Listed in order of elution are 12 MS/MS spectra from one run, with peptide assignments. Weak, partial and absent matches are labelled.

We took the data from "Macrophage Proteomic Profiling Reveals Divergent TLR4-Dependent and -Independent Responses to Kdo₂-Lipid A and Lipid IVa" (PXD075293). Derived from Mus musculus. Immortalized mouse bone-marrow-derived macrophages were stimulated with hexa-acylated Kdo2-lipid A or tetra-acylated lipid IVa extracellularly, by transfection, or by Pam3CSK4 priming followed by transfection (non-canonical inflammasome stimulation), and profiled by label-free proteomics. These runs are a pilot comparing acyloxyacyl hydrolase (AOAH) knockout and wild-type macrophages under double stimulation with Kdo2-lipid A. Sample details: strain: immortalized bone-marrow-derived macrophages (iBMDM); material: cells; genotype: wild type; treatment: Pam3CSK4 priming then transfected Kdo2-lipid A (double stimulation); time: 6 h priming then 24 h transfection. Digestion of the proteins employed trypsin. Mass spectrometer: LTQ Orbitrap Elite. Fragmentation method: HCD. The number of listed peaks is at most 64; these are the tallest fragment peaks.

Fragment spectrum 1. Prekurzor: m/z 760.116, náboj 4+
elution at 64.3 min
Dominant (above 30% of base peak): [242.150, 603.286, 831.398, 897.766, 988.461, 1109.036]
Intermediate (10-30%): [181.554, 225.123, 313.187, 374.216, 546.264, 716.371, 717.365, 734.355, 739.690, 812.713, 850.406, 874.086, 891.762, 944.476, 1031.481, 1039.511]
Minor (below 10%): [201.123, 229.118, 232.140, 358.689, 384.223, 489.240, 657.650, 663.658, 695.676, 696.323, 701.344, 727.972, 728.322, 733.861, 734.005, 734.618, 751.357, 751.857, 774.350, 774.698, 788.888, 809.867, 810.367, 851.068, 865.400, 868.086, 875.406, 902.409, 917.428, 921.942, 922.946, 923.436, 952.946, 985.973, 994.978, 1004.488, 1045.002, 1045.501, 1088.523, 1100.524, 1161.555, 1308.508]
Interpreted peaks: none
Match: no peptide assigned

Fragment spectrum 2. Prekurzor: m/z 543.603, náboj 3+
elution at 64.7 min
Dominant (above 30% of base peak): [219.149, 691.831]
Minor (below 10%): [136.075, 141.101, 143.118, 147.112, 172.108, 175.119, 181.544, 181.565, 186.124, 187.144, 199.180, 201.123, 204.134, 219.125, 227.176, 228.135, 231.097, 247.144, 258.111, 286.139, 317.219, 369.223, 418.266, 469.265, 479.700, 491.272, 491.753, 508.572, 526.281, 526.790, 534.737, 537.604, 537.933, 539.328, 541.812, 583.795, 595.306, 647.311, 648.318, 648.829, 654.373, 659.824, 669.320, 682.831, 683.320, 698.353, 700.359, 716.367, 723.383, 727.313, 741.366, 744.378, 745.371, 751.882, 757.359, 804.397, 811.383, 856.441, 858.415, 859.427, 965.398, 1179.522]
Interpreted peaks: none
Match: none found

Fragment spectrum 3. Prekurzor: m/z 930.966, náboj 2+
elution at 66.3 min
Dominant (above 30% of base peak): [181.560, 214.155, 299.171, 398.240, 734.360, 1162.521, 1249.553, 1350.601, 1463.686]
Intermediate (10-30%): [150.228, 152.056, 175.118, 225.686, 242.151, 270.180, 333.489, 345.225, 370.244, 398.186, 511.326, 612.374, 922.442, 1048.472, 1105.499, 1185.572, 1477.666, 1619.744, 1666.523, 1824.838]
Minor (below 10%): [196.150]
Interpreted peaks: 175.118: y1+ | 214.155: a2+ | 242.151: b2+ | 270.180: internal IGV | 299.171: b3+ | 345.225: y3+ | 370.244: a4+ | 398.240: b4+ | 511.326: b5+ | 612.374: b6+ | 734.360: y7+ | 922.442: p-NH3++ | 1048.472: y10+ | 1105.499: y11+ | 1162.521: y12+ | 1249.553: y13+ | 1350.601: y14+ | 1463.686: y15+
Match: (cam)-AIGVLTSGGDAQGM(ox)NAAVR
Confidence in the match: moderate

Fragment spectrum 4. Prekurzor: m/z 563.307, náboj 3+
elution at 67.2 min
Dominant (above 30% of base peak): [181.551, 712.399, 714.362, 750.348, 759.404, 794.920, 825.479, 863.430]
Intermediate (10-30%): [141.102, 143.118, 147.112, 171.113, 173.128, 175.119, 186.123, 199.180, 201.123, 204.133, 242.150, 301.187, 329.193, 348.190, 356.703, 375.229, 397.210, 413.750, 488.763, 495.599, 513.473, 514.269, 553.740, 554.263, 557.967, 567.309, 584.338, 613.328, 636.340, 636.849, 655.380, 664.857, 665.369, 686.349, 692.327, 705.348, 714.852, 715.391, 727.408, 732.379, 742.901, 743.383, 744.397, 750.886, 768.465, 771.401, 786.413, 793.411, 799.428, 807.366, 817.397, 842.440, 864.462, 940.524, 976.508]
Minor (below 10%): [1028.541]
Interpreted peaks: 143.118: a2+ | 147.112: y1+ | 171.113: b2+ | 242.150: internal IQ | 348.190: b6-NH3++ | 356.703: b6++ | 375.229: y3+ | 488.763: y8++ | 567.309: b5-NH3+ | 584.338: b5+ | 686.349: y6-CH4SO+ | 712.399: b6+ | 727.408: y12-CH4SO++ | 750.348: y6+ | 750.886: y12-NH3++ | 759.404: y12++ | 771.401: b13++ | 786.413: y13-NH3++ | 794.920: y13++ | 799.428: y7-CH4SO+ | 825.479: b7+ | 863.430: y7+ | 976.508: y8+
Match: VADK(cam)IQLINNM(ox)LDK
Confidence in the match: low
Other contenders: VAD(cam)KIQLINNM(ox)LDK (very low)
The fragments leave the site open.

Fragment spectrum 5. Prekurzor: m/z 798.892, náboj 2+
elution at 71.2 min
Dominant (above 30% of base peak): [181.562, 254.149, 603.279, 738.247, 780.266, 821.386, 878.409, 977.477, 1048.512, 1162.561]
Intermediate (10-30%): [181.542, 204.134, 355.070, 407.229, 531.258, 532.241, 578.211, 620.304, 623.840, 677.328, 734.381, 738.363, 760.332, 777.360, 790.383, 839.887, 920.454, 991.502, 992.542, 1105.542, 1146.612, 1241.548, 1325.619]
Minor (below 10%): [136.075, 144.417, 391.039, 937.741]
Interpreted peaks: 136.075: Y immonium | 204.134: y1+ | 254.149: b3-H2O+ | 531.258: b5-H2O+ | 532.241: b5-NH3+ | 603.279: b6-NH3+ | 620.304: b6+ | 760.332: y6-NH3+ | 777.360: y6+ | 790.383: p-NH3++ | 878.409: y7+ | 977.477: y8+ | 1048.512: y9+ | 1162.561: y10+ | 1325.619: y11+
Match: ASLYNAVTTEDVEK(cam)
Confidence in the match: very low
Other contenders: ASLYNAVTTEDVE(cam)K (very low); ASLYNAVTTE(cam)DVEK (very low); ASLYNAVTTED(cam)VEK (very low)
The fragments leave the site open.

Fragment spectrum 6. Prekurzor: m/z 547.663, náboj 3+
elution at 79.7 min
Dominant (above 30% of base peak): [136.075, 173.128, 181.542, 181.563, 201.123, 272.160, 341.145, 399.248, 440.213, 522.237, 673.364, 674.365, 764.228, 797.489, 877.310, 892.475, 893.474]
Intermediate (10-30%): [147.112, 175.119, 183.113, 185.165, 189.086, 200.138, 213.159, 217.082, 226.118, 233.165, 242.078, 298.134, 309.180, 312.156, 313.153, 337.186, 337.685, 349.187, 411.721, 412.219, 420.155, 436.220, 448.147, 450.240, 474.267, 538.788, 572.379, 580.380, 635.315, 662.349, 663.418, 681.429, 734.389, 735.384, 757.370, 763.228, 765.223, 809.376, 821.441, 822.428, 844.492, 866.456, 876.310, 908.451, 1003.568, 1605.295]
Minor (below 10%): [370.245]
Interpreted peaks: 136.075: Y immonium | 147.112: y1+ | 200.138: y2-H2O+ | 201.123: y2-NH3+ | 370.245: b3+ | 399.248: y8++ | 572.379: y6+ | 580.380: b5+ | 663.418: b6-H2O+ | 681.429: b6+ | 797.489: y8+ | 844.492: b7+
Match: K(cam)LAPITYPQGLALAK
Confidence in the match: very low
Other contenders: (cam)-KLAPITYPQGLALAK (very low)
The fragments leave the site open.

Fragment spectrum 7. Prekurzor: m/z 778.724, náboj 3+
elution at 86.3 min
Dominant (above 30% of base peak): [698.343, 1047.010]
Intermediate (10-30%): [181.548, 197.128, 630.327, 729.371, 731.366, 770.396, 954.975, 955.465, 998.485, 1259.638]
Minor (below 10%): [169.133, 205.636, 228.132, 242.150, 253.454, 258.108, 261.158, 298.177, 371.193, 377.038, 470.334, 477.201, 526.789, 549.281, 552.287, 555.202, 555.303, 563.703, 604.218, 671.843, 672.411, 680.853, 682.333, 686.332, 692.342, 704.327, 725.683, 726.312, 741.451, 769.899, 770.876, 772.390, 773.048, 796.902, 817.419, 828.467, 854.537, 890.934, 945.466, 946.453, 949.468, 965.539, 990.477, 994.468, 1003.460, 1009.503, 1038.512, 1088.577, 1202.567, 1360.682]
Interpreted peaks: 242.150: b3+ | 630.327: y10++ | 686.332: y5-H2O+ | 698.343: y19+++ | 704.327: y5+ | 731.366: y20+++ | 773.048: p-NH3+++ | 796.902: y13++ | 817.419: y6+ | 890.934: y15++ | 946.453: y7+ | 954.975: y17++ | 998.485: y18++ | 1038.512: y19-NH3++ | 1047.010: y19++ | 1259.638: y10+
Match: AAVPSGASTGIYEALELRD(cam)NDK
Confidence in the match: very low
Other contenders: AAVPSGASTGIYEALELRDND(cam)K (very low)
The fragments leave the site open.

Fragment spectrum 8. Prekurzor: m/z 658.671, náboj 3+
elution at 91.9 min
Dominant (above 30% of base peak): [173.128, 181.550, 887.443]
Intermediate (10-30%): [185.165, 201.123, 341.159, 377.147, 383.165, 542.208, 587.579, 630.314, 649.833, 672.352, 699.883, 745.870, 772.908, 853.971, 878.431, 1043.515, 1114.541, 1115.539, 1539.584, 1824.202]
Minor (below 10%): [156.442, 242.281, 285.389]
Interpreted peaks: 173.128: a2+ | 201.123: b2+ | 377.147: internal DNF | 772.908: y14++ | 878.431: y16-H2O++ | 887.443: y16++ | 1043.515: y9+ | 1114.541: y10+ | 1115.539: y10+ 13C
Match: TVDNFVALATGEK(cam)GFGYK
Confidence in the match: very low
Other contenders: TVDNFVALATGE(cam)KGFGYK (very low)
The fragments leave the site open.

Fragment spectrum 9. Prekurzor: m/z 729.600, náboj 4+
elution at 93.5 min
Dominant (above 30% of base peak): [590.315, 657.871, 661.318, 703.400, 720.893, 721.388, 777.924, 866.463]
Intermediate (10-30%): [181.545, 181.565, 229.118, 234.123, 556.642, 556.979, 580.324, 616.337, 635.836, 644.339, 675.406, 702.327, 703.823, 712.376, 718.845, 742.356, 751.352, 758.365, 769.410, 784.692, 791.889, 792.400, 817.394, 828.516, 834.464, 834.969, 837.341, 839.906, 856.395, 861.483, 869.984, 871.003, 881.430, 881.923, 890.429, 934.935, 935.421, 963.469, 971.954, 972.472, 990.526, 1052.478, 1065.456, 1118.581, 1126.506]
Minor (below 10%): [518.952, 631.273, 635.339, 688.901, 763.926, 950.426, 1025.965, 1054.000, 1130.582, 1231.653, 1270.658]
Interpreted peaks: 590.315: y5+ | 703.400: y6+ | 758.365: b7+ | 866.463: y7+ | 934.935: b16-H2O++ | 935.421: b16-NH3++ | 1130.582: y9+
Match: LATDKNDP(ox)HLC(cam)DFIETYYLSEQVK
Confidence in the match: very low
Other contenders: LATDKNDPH(ox)LC(cam)DFIETYYLSEQVK (very low)
The fragments leave the site open.

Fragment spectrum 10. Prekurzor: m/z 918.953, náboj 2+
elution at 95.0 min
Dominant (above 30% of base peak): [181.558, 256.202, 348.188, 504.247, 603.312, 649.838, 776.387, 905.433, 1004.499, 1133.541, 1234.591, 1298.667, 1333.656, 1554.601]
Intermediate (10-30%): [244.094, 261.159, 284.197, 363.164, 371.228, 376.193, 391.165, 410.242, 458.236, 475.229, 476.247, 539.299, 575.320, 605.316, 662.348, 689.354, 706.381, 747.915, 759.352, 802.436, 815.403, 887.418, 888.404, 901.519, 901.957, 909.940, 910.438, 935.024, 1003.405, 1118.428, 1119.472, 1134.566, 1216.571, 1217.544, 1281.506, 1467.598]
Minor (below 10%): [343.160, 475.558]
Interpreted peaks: none
Match: not identified

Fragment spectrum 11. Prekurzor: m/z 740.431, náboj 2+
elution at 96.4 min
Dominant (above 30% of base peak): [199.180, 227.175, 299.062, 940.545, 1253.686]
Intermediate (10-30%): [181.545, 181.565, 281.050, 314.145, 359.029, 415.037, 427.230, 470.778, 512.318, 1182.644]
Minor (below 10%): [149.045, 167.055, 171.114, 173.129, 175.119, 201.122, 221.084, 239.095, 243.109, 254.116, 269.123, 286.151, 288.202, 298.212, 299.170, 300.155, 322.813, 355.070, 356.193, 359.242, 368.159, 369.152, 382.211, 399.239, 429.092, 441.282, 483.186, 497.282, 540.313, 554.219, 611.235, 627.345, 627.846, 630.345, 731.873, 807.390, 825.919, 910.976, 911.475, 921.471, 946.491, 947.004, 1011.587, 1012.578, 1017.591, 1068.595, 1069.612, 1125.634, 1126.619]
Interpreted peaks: 175.119: y1+ | 199.180: a2+ | 227.175: b2+ | 243.109: internal AGGG | 288.202: y2+ | 298.212: b3+ | 299.170: internal IAGG | 359.242: y3+ | 470.778: y8++ | 512.318: a7+ | 540.313: b7+ | 627.345: y13++ | 627.846: y13++ 13C | 940.545: y8+ | 1011.587: y9+ | 1068.595: y10+ | 1125.634: y11+ | 1182.644: y12+ | 1253.686: y13+
Match: LIAGGGAPEIELALR
Confidence in the match: very high
PTMs: none; Share of listed intensity explained: 52%; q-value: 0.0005

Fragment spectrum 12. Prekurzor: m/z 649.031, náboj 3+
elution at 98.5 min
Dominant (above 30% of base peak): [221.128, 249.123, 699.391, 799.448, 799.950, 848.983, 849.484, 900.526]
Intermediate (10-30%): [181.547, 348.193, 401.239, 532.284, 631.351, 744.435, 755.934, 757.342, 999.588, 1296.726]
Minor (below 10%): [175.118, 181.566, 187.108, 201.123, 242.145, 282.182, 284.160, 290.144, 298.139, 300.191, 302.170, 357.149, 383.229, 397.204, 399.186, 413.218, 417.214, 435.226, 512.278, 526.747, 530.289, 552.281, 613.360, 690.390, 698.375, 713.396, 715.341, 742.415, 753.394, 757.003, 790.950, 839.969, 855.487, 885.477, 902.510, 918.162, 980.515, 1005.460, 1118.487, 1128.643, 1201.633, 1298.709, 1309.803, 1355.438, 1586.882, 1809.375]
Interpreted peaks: 175.118: y1+ | 187.108: internal VS | 201.123: internal SI | 221.128: a2+ | 249.123: b2+ | 282.182: internal VSI-H2O | 284.160: internal SIT-H2O | 290.144: y2+ | 298.139: internal PAE | 300.191: internal VSI | 302.170: internal SIT | 348.193: b3+ | 383.229: internal ITPA | 399.186: internal TPAE | 401.239: internal VSIT | 417.214: b4-H2O+ | 435.226: b4+ | 532.284: y4+ | 631.351: y5+ | 690.390: y13-H2O++ | 699.391: y13++ | 744.435: y6+ | 755.934: y14++ | 799.448: y15++ | 799.950: y15++ 13C | 839.969: y16-H2O++ | 848.983: y16++ | 849.484: y16++ 13C | 900.526: y8+ | 999.588: y9+ | 1128.643: y10+ | 1296.726: y12+
Match: TFVSITPAEVGVLVGK(cam)DR
Confidence in the match: moderate